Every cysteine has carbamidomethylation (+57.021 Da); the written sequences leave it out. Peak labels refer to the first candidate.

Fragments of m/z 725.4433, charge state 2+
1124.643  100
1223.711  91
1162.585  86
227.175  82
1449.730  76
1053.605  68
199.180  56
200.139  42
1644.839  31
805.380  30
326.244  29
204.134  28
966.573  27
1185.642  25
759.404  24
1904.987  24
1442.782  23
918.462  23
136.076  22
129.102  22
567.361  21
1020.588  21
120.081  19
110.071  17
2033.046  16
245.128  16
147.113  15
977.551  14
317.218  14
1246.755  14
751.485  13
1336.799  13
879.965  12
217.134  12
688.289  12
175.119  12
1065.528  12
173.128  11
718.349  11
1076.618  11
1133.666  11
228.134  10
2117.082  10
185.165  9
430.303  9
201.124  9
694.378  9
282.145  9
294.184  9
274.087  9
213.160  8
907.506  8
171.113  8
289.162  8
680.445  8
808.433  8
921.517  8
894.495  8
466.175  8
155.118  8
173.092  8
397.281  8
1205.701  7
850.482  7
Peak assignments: y1 +K (147.113), y2 +G (204.134), y3 +I (317.218), y4 +L (430.303), y5 +H (567.361), y6 +I (680.445), y7 +A (751.485), y9 +SQ (966.573), y10 +S (1053.605), y11 +A (1124.643), y12 +V (1223.711), y13 +L (1336.799), b2 +LL (227.175), b3 +V (326.244), b4 +A (397.281), b10 (1020.588), b11 +L (1133.666), b12 +I (1246.755), y1-H2O (129.102), y12-H2O (1205.701), a2 (199.180), internal VA (171.113), internal LV-CO (185.165), internal LV (213.160), H immonium (110.071)
Peptide call: LLVASSQAIHLIGK
Match confidence: high, 99%
Not ruled out: none
Molecular formula: C66H116N18O18
Monoisotopic mass: 1448.8715 Da
Neutral mass: 1448.872 Da
Stretches of unproven order: S6-Q7

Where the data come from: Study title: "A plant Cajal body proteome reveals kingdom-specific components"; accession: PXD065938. Origin (species): Nicotiana benthamiana. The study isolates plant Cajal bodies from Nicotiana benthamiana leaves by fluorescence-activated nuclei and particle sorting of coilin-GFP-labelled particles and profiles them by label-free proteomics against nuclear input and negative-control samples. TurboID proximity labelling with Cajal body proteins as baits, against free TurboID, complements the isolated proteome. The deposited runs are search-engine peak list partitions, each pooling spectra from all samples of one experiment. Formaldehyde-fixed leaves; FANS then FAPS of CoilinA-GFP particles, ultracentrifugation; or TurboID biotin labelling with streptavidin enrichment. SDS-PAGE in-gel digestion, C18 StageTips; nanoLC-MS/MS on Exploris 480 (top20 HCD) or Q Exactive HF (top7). Proteolysis: trypsin. Peaks come from MaxQuant's processed lists, in which most multiply charged fragments are given as 1+.